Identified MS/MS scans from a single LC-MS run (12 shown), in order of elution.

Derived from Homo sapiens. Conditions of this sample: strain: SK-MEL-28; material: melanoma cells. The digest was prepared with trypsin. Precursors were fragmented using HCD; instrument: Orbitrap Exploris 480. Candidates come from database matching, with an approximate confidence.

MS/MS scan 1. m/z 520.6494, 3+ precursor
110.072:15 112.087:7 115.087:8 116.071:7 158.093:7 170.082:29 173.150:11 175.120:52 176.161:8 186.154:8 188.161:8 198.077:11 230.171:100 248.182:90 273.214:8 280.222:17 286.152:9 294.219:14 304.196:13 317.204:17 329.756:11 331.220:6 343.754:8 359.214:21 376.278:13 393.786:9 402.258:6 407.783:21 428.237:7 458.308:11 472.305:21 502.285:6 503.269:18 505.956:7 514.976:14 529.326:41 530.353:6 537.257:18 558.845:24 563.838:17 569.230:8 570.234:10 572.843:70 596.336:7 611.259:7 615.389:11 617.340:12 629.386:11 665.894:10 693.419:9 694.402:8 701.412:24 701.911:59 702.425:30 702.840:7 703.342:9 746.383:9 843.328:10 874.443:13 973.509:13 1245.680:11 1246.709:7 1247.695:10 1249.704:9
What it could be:
1. (tmt)-K(tmt)VQENSIQR - 98%
Chemical formula: C61[13C]8H120N18[15N]2O20
Stretches of unproven order: none
Explained peaks: {"tag ion": 230.17, "b6 2+": 572.84, "y1": 175.12, "b5 2+": 529.33, "b4 2+": 472.31, "b3 2+": 407.78, "b6-H2O 2+": 563.84, "b1 2+": 294.22, "prec-NH3 3+": 514.98, "y7": 874.44, "y8": 973.51, "y5": 617.34, "b7 2+": 629.39, "y2-NH3": 286.15, "y6": 746.38, "b8 2+": 693.42, "b2 2+": 343.75, "immonium R-NH3": 112.09, "y1-NH3": 158.09}

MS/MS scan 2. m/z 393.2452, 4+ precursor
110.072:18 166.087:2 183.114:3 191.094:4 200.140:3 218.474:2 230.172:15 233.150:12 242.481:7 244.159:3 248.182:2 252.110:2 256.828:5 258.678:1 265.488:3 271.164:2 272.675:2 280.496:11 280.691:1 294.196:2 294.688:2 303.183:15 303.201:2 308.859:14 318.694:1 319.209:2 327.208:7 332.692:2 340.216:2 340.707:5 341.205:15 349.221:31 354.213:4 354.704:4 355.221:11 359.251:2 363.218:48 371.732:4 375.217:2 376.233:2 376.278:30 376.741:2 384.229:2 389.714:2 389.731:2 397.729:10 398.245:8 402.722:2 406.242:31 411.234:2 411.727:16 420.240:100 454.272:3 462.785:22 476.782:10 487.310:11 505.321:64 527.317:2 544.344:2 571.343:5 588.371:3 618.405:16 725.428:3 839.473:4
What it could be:
1. (tmt)-RTTHNIIEK(tmt) - 99%
Chemical formula: C63[13C]8H122N18[15N]2O19
Source protein: Sterol regulatory element-binding protein 2 (SREBF2, Q12772)
Stretches of unproven order: R1-T3
Explained peaks: {"b5 2+": 420.24, "y2": 505.32, "b4 2+": 363.22, "y1": 376.28, "immonium H": 110.07, "y3": 618.41, "b5-NH3 2+": 411.73, "tag ion": 230.17, "b5 3+": 280.50, "y2-H2O": 487.31, "b6 2+": 476.78, "b4 3+": 242.48, "b3-NH3": 571.34, "b4-NH3 2+": 354.70, "b5": 839.47, "b4-H2O 2+": 354.21, "b3": 588.37, "b4": 725.43, "b3 2+": 294.69, "b5-H2O 2+": 411.23, "HN internal": 252.11, "y1-NH3": 359.25}

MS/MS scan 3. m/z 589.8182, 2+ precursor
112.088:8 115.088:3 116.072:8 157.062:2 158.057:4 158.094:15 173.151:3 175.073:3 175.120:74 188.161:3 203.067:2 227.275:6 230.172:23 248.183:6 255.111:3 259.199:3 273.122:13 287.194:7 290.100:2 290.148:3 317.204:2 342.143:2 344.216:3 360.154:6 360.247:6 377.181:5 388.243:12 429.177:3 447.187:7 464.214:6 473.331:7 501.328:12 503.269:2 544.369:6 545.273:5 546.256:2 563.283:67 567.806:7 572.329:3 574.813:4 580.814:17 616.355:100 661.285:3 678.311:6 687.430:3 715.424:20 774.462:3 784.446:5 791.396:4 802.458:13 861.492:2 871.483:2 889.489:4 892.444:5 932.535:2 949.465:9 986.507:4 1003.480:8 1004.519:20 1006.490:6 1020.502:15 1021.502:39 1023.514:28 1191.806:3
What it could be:
1. (tmt)-GTIDVSSDR - 99%
Chemical formula: C45[13C]4H84N13[15N]O19
Source protein: Leucine-rich repeat-containing protein 41 (LRRC41, Q15345)
Stretches of unproven order: none
Explained peaks: {"b4": 616.36, "y1": 175.12, "y5": 563.28, "tag ion": 230.17, "b8": 1004.52, "b5": 715.42, "prec-H2O 2+": 580.81, "y1-NH3": 158.09, "b6": 802.46, "y2-NH3": 273.12, "b3": 501.33, "b2": 388.24, "immonium R-NH3": 112.09, "b1": 287.19, "a3": 473.33, "y4-NH3": 447.19, "y3-NH3": 360.15, "y6": 678.31, "a2": 360.25, "y4": 464.21, "y5-H2O": 545.27, "y3": 377.18, "y8": 892.44, "b6-H2O": 784.45, "b8-H2O": 986.51, "b7": 889.49, "y7": 791.40, "y6-NH3": 661.29, "a1": 259.20, "y2": 290.15, "SS internal": 175.07, "a5": 687.43, "a6": 774.46, "a7": 861.49, "SS-H2O internal": 157.06, "SSD internal": 290.10, "b7-H2O": 871.48, "SD internal": 203.07, "y5-NH3": 546.26}

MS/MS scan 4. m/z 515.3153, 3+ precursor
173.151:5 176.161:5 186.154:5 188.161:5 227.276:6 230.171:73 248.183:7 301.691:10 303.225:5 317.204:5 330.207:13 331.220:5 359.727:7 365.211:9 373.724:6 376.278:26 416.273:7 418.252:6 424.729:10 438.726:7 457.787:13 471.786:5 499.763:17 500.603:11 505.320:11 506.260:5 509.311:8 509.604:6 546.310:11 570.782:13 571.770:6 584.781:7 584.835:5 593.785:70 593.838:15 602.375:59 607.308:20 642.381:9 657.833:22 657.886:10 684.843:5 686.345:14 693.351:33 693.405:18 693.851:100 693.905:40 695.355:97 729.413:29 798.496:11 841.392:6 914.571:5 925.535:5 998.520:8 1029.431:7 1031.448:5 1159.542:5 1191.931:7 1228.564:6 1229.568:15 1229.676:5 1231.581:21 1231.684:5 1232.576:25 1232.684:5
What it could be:
1. (tmt)-SVSRSPVPEK(tmt) - 99%
Chemical formula: C62[13C]8H120N16[15N]2O20
Source protein: Serine/arginine-rich splicing factor 5 (SRSF5, Q13243)
Stretches of unproven order: S3-R4, P6-V7
Explained peaks: {"tag ion": 230.17, "y3": 602.38, "b5-NH3": 729.41, "y1": 376.28, "b4 2+": 330.21, "y5": 798.50, "y2": 505.32, "y3 2+": 301.69, "b4-NH3": 642.38, "b5-NH3 2+": 365.21, "prec-H2O 3+": 509.31, "b2": 416.27, "b5 2+": 373.72, "b7-NH3": 925.54, "b1": 317.20, "b7 2+": 471.79, "b9 2+": 584.84}

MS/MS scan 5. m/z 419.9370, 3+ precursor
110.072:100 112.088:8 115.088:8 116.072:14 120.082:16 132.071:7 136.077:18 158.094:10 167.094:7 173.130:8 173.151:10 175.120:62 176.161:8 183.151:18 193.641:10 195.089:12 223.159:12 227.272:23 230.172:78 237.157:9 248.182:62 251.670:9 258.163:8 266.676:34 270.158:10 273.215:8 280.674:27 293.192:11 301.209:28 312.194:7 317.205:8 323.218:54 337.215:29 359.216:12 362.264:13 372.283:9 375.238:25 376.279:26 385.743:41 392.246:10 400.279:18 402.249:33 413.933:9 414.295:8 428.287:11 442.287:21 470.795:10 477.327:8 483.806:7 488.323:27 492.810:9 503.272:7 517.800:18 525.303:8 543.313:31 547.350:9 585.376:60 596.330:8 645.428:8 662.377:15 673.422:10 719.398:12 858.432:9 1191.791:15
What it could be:
1. (tmt)-RSSIPITVR - 99%
Chemical formula: C52[13C]4H101N16[15N]O15
Source protein: DNA replication licensing factor MCM5 (MCM5, P33992)
Stretches of unproven order: none
Explained peaks: {"tag ion": 230.17, "y1": 175.12, "y5": 585.38, "b5 2+": 385.74, "b3-NH3": 543.31, "b4 2+": 337.22, "y4": 488.32, "b3 2+": 280.67, "y3": 375.24, "b6 2+": 442.29, "y5 2+": 293.19, "b4": 673.42, "y1-NH3": 158.09, "b1 2+": 193.64, "prec-H2O 3+": 413.93, "b2 2+": 237.16, "b7 2+": 492.81, "a4": 645.43, "immonium R-NH3": 112.09, "b7-H2O 2+": 483.81, "PIT internal": 312.19}

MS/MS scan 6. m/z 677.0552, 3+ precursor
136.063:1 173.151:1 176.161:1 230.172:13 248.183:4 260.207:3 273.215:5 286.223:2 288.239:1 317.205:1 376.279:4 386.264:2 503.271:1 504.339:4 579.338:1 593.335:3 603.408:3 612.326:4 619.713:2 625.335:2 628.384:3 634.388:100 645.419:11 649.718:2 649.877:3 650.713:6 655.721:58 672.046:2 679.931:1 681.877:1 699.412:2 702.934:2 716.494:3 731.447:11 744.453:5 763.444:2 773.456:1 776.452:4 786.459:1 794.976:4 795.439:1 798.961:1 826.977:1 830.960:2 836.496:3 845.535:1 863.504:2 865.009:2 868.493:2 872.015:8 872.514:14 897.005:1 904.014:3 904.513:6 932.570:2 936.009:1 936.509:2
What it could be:
1. (tmt)-M(ox)TM(ox)DK(tmt)SELVQK(tmt) - 90%
Chemical formula: C78[13C]12H156N17[15N]3O27S2
Source protein: 14-3-3 protein beta/alpha (YWHAB, P31946)
Stretches of unproven order: none
Explained peaks: {"prec-CH4SO 3+": 655.72, "tag ion": 230.17, "y7 2+": 645.42, "y9-CH4SO 2+": 744.45, "y10-CH4SO 2+": 794.98, "y2": 504.34, "y1": 376.28, "y9 2+": 776.45, "y4": 716.49, "y3": 603.41, "y8 2+": 702.93, "y6": 932.57, "y5": 845.54, "y10 2+": 826.98}

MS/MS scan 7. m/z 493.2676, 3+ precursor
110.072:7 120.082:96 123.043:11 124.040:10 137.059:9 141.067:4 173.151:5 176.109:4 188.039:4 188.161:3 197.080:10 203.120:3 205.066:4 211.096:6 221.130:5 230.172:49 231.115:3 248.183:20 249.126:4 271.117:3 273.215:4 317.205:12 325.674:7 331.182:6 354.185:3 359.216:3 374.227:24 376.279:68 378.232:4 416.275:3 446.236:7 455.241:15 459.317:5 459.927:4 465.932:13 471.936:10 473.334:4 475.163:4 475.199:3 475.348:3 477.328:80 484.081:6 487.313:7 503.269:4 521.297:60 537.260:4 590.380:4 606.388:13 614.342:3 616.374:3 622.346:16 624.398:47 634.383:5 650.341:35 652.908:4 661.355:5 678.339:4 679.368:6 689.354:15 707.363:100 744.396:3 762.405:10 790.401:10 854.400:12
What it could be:
1. (tmt)-SGFEGM(ox)FTK(tmt) - 99%
Chemical formula: C61[13C]8H106N12[15N]2O19S
Source protein: E3 SUMO-protein ligase RanBP2 (RANBP2, P49792)
Stretches of unproven order: none
Explained peaks: {"b5": 707.36, "immonium F": 120.08, "y2": 477.33, "y1": 376.28, "b3": 521.30, "tag ion": 230.17, "y3": 624.40, "b4": 650.34, "b2": 374.23, "a4": 622.35, "b5-H2O": 689.35, "y3-H2O": 606.39, "b1": 317.21, "b6": 854.40, "prec-CH4SO 3+": 471.94, "b6-CH4SO": 790.40, "a5": 679.37, "y2-H2O": 459.32, "FT-CO internal": 221.13, "GM(ox) internal": 205.07, "FT internal": 249.13, "FT-H2O internal": 231.12}

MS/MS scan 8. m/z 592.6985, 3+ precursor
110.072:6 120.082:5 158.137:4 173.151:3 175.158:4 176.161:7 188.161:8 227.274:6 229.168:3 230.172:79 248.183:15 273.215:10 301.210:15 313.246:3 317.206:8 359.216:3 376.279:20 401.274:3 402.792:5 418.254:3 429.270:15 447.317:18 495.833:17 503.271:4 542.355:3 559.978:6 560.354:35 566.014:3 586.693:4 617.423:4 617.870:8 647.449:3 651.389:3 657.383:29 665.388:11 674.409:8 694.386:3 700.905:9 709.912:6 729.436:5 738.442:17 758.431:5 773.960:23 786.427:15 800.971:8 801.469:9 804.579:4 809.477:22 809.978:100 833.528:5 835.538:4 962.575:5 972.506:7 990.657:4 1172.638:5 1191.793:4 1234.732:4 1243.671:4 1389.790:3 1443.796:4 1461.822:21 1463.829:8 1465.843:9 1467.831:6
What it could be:
1. (tmt)-AQLDEWK(tmt)AK(tmt) - 99%
Chemical formula: C73[13C]12H137N16[15N]3O21
Source protein: RNA-binding protein 25 (RBM25, P49756)
Stretches of unproven order: none
Explained peaks: {"tag ion": 230.17, "y5 2+": 560.35, "b4": 657.38, "y1": 376.28, "y2": 447.32, "y8 2+": 738.44, "y4 2+": 495.83, "b5": 786.43, "b1": 301.21, "b2": 429.27, "b7 2+": 665.39, "a1": 273.22, "b8 2+": 700.91, "y6 2+": 617.87, "y7 2+": 674.41, "b6": 972.51, "y3 2+": 402.79, "a5": 758.43, "y8-H2O 2+": 729.44, "y4": 990.66, "y3": 804.58, "prec-H2O 3+": 586.69, "y6": 1234.73, "a2": 401.27, "b3": 542.36}

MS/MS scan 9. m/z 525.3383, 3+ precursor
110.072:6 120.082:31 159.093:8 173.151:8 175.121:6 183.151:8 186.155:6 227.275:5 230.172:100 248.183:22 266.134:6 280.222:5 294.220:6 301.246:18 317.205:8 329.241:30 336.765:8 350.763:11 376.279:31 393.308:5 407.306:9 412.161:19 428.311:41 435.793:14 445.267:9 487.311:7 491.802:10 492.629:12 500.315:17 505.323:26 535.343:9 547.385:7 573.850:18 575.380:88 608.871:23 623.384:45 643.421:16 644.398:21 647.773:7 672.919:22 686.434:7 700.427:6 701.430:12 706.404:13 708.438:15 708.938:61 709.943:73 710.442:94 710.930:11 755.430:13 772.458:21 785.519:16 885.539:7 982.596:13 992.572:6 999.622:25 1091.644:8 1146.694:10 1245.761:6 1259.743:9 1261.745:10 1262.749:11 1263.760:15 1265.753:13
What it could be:
1. (tmt)-VVFPLQREK(tmt) - 85%
Chemical formula: C68[13C]8H126N16[15N]2O17
Source protein: DNA polymerase theta (POLQ, O75417)
Stretches of unproven order: P4-L5, Q6-R7
Explained peaks: {"tag ion": 230.17, "b3": 575.38, "y8 2+": 623.38, "b2": 428.31, "y1": 376.28, "immonium F": 120.08, "b1": 329.24, "y2": 505.32, "y6": 999.62, "y4-NH3": 772.46, "y3-NH3": 644.40, "a1": 301.25, "y7 2+": 573.85, "y6 2+": 500.32, "y3-H2O": 643.42, "b5": 785.52, "y6-NH3": 982.60, "y7": 1146.69, "y6-NH3 2+": 491.80, "b7 2+": 535.34, "a3": 547.39, "y5-NH3": 885.54, "y2-H2O": 487.31, "y8": 1245.76}

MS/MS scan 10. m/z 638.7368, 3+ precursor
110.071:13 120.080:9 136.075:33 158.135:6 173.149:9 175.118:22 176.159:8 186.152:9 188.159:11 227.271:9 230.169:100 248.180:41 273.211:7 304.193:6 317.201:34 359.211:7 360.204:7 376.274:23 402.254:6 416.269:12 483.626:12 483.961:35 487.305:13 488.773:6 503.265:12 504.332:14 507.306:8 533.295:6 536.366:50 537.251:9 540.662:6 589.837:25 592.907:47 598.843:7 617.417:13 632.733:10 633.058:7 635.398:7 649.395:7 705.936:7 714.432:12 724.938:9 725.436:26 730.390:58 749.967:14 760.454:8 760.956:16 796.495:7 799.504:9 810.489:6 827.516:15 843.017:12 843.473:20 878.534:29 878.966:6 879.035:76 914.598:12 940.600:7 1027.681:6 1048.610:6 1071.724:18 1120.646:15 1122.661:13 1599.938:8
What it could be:
1. (tmt)-SVAQDIPK(tmt)LQK(tmt) - 99%
Chemical formula: C78[13C]12H155N18[15N]3O23
Source protein: Dual specificity protein phosphatase 3 (DUSP3, P51452)
Stretches of unproven order: Q4-D5, P7-K8
Explained peaks: {"tag ion": 230.17, "b5": 730.39, "y5 2+": 536.37, "y6 2+": 592.91, "b1": 317.20, "y1": 376.27, "b6": 843.47, "y5": 1071.72, "b10-H2O 2+": 760.96, "y2": 504.33, "y9 2+": 749.97, "y3": 617.42, "b3": 487.31, "b2": 416.27, "prec-H2O 3+": 632.73, "y10 2+": 799.50, "prec-NH3 3+": 633.06, "b9 2+": 705.94, "b8 2+": 649.40}

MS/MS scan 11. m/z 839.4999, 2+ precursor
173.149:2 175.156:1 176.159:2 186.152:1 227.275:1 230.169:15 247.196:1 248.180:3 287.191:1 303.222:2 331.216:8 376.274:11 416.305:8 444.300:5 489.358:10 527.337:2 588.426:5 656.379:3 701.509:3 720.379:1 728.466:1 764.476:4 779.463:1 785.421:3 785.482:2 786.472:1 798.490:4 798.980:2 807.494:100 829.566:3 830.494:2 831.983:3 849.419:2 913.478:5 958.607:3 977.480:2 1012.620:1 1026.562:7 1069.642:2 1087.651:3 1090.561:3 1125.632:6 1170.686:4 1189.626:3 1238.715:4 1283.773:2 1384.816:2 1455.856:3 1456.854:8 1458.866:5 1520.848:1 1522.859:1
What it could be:
1. (tmt)-TIM(ox)EEQLVLK(tmt) - 99%
Chemical formula: C69[13C]8H134N14[15N]2O22S
Source protein: Complex I assembly factor ACAD9, mitochondrial (ACAD9, Q9H845)
Stretches of unproven order: none
Explained peaks: {"prec-CH4SO 2+": 807.49, "tag ion": 230.17, "y1": 376.27, "y2": 489.36, "a2": 416.31, "b1": 331.22, "b7-CH4SO": 1026.56, "b8-CH4SO": 1125.63, "b6-CH4SO": 913.48, "b2": 444.30, "y3": 588.43, "y8-CH4SO": 1170.69, "b9-CH4SO": 1238.72, "y4": 701.51, "b5-CH4SO": 785.42, "b4-CH4SO": 656.38, "y6": 958.61, "b7": 1090.56, "y7": 1087.65, "b8": 1189.63, "y5": 829.57, "y9-CH4SO": 1283.77, "a1": 303.22, "b6": 977.48, "b3-CH4SO": 527.34, "prec-H2O 2+": 830.49, "b5": 849.42, "y7-H2O": 1069.64, "b4": 720.38}

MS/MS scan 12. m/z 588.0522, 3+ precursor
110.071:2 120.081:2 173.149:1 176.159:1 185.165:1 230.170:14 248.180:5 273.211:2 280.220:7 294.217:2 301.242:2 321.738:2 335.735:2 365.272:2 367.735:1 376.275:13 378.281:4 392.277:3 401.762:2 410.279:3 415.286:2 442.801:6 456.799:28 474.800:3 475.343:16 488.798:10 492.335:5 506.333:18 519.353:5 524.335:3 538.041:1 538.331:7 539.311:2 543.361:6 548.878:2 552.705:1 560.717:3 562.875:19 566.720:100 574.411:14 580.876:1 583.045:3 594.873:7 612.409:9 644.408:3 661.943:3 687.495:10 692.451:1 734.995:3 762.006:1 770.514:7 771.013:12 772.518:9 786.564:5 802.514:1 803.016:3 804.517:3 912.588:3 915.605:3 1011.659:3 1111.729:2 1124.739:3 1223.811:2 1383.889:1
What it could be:
1. (tmt)-K(tmt)M(ox)LEVLVVK(tmt) - 99%
Chemical formula: C73[13C]12H151N14[15N]3O19S
Source protein: Transient receptor potential cation channel subfamily M member 2 (TRPM2, O94759)
Stretches of unproven order: none
Explained peaks: {"prec-CH4SO 3+": 566.72, "y7-NH3 2+": 506.33, "y2": 475.34, "tag ion": 230.17, "y3": 574.41, "y1": 376.28, "b4 2+": 488.80, "y4": 687.50, "b6 2+": 594.87, "b5 2+": 538.33, "y5": 786.56, "b4-CH4SO": 912.59, "b7 2+": 644.41, "b6-CH4SO": 1124.74, "y6": 915.61, "y7-NH3": 1011.66, "b7-CH4SO": 1223.81, "y4-NH3 2+": 335.74, "b1 2+": 294.22, "y8-CH4SO": 1111.73, "b2 2+": 367.74}